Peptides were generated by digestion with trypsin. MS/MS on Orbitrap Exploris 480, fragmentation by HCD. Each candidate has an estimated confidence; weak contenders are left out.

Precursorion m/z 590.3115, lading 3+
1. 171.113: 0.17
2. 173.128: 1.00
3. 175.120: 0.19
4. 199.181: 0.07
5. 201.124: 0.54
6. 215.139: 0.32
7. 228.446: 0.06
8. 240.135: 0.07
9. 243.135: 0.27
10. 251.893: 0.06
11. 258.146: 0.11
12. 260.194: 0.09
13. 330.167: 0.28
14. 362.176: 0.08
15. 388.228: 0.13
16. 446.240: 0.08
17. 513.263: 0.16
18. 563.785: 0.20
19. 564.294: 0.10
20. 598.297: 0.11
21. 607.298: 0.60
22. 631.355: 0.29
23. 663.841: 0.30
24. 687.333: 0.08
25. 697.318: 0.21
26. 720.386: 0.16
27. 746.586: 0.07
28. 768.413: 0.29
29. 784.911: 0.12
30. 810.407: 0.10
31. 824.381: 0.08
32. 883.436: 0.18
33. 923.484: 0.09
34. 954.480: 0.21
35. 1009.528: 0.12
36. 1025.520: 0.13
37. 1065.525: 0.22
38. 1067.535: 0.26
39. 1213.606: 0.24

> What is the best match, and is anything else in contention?
SLELISTAADHSNAAIR 99%

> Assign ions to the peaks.
175.120 (y1+), 631.355 (y6+), 768.413 (y7+), 883.436 (y8+), 954.480 (y9+), 1025.520 (y10+), 513.263 (y10++), 563.785 (y11++), 1213.606 (y12+), 607.298 (y12++), 663.841 (y13++), 720.386 (y14++), 784.911 (y15++), 201.124 (b2+), 330.167 (b3+), 598.297 (y12-H2O++), 173.128 (a2+), 215.139 (internal LE-CO), 243.135 (internal LE)

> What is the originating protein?
FYVE, RhoGEF and PH domain-containing protein 3 (Fgd3, O88842), residues 323 to 339.

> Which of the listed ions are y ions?
y1, y6, y7, y8, y9, y10, y11, y12, y13, y14 and y15.

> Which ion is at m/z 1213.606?
Identity of m/z 1213.606: y12+ - the last 12 residues (STAADHSNAAIR), charge 1+.